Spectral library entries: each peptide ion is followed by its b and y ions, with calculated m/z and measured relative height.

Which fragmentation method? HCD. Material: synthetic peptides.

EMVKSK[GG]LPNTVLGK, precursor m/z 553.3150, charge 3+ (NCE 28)
147.1128 50 y1
204.1343 80 y2
261.0904 60 b2
317.2183 90 y3
364.7187 470 y7^2
416.2867 40 y4
421.2607 40 y8^2
517.3344 100 y5
575.2858 20 b5
585.8457 40 y10^2
631.3774 110 y6
649.8932 180 y11^2
699.4274 290 y12^2
728.4301 999 y7
756.4161 10 b13^2
764.9476 50 y13^2
817.4236 20 b6
841.5142 70 y8
930.5077 60 b7
1170.6841 20 y10

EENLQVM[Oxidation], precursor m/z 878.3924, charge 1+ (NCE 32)
166.0532 745 y1
259.0925 271 b2
265.1216 745 y2
373.1354 999 b3
486.2195 576 b4
614.2780 220 b5

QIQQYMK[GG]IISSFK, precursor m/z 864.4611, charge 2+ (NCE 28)
147.1128 210 y1
242.1499 320 b2
294.1812 210 y2
370.2085 350 b3
381.2133 290 y3
468.2453 789 y4
581.3293 470 y5
661.3304 150 b5
694.4134 380 y6
800.4318 140 y12^2
936.5513 390 y7
1067.5918 829 y8
1230.6552 999 y9
1358.7136 659 y10
1486.7722 529 y11

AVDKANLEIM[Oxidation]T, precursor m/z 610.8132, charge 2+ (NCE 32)
120.0655 90 y1
171.1128 190 b2
267.1009 869 y2
286.1397 40 b3
356.7030 40 b7^2
380.1850 230 y3
414.2347 70 b4
421.2243 150 b8^2
468.2469 20 y8^2
477.7664 30 b9^2
485.2718 160 b5
551.2841 10 b10^2
599.3148 210 b6
622.3116 30 y5
712.3988 320 b7
807.3917 20 y7
841.4414 999 b8
935.4866 30 y8
954.5255 549 b9
1050.5135 120 y9
1101.5609 30 b10

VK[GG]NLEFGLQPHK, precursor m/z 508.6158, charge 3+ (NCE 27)
147.1128 210 y1
284.1717 140 y2
311.6872 110 y5^2
340.1979 210 y6^2
342.2136 100 b2
349.6952 140 b5^2
381.2245 799 y3
413.7321 549 y7^2
423.2294 50 b6^2
451.7402 60 b7^2
456.2565 160 b3
508.2822 140 b8^2
509.2831 549 y4
534.7955 50 y9^2
569.3406 480 b4
591.8170 150 y10^2
622.3671 240 y5
679.3886 999 y6
689.3673 70 b11^2
698.3832 709 b5
712.8859 200 y11^2
826.4570 799 y7
845.4516 70 b6
902.4730 290 b7
955.4996 110 y8
1015.5571 110 b8

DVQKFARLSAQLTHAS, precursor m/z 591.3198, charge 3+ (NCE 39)
106.0499 230 y1
177.0870 260 y2
215.1026 809 b2
314.1459 999 y3
343.1612 260 b3
415.1936 250 y4
423.2350 120 b7^2
479.7771 40 b8^2
523.2931 170 b9^2
528.2776 90 y5
542.2989 30 y10^2
558.8116 180 b10^2
577.8174 100 y11^2
622.8409 430 b11^2
651.3517 220 y12^2
656.3362 40 y6
679.3830 140 b12^2
689.3617 20 b6
715.3992 140 y13^2
729.9068 50 b13^2
779.4285 80 y14^2
845.4628 50 b7
927.4894 30 y9
958.5469 30 b8
1154.6277 30 y11
1301.6960 20 y12
1357.7587 20 b12

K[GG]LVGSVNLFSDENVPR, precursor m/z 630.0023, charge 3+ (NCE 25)
175.1190 20 y1
272.1717 320 y2
356.2292 40 b2
371.2401 30 y3
406.7349 150 b7^2
408.6960 30 y7^2
455.2976 80 b3
463.2769 160 b8^2
482.2302 90 y8^2
485.2831 100 y4
512.3191 10 b4
536.8111 30 b9^2
580.3271 40 b10^2
595.7936 10 y10^2
599.3511 70 b5
614.3256 120 y5
637.8406 10 b11^2
698.4196 120 b6
702.3619 10 b12^2
729.3526 240 y6
759.3834 40 b13^2
766.8888 10 y14^2
808.9175 70 b14^2
812.4625 539 b7
816.3846 999 y7
925.5466 410 b8
963.4531 529 y8
1072.6150 50 b9
1076.5371 60 y9
1190.5801 10 y10

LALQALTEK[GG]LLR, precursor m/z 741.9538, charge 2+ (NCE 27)
175.1190 220 y1
185.1284 230 b2
288.2030 180 y2
298.2125 180 b3
401.2871 130 y3
426.2711 260 b4
493.8033 10 y7^2
497.3082 370 b5
529.3218 30 y8^2
593.3511 310 y9^2
598.3559 30 b10^2
610.3923 190 b6
643.4250 200 y4
649.8932 689 y10^2
685.4117 200 y11^2
711.4399 60 b7
772.4676 300 y5
840.4825 60 b8
873.5153 929 y6
986.5993 799 y7
1057.6365 999 y8
1082.6205 70 b9
1185.6949 390 y9
1195.7045 90 b10
1298.7791 90 y10
1308.7886 120 b11

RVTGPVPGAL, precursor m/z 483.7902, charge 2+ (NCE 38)
132.1019 250 y1
203.1390 170 y2
256.1530 40 b5^2
256.1768 20 b2
260.1605 80 y3
357.2133 549 y4
414.2459 330 b4
511.2987 210 b5
610.3671 999 b6
707.4199 10 b7
764.4413 310 b8
835.4785 60 b9

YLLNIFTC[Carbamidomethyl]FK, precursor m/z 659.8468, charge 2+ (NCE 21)
147.1128 70 y1
277.1547 769 b2
294.1812 50 y2
390.2387 180 b3
454.2119 100 y3
504.2816 160 b4
521.7731 260 y8^2
555.2595 220 y4
578.3152 40 y9^2
617.3657 210 b5
702.3279 779 y5
764.4341 30 b6
815.4120 280 y6
929.4550 669 y7
1025.5125 60 b8
1042.5391 999 y8
1155.6230 70 y9
1172.5809 30 b9